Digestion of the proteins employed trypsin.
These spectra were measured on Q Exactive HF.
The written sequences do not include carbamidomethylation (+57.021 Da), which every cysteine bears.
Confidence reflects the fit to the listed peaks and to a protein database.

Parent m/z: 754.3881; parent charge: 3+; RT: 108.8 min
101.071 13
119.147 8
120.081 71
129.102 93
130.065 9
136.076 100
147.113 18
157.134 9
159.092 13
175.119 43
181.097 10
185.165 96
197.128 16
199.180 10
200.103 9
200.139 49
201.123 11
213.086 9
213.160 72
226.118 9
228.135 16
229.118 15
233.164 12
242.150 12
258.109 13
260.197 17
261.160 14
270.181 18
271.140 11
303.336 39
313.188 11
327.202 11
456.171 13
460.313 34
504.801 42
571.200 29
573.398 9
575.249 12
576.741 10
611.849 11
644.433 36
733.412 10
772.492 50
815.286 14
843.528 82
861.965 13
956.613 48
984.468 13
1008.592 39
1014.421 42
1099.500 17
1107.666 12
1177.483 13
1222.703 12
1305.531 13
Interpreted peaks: 147.113 [y1 +K] | 260.197 [y2 +L] | 460.313 [y4 +SL] | 573.398 [y5 +L] | 644.433 [y6 +A] | 772.492 [y7 +Q] | 843.528 [y8 +A] | 956.613 [y9 +L] | 200.139 [b2 +AK] | 271.140 [b5²⁺ +PM(+15.99)P] | 1014.421 [b9] | 1177.483 [b10 +Y] | 1305.531 [b11 +Q] | 129.102 [y1-H2O] | 313.188 [int QLA] | 456.171 [int PQDD] | 571.200 [int PQDDD] | 101.071 [immonium Q] | 136.076 [immonium Y]
Peptide: AKPM(+15.99)PQDDDYQLAQALSLLK
Conf.: near certain
Molecular formula: C99H161N25O33S
Matched intensity: 48%
Cleavages seen: 12 of 19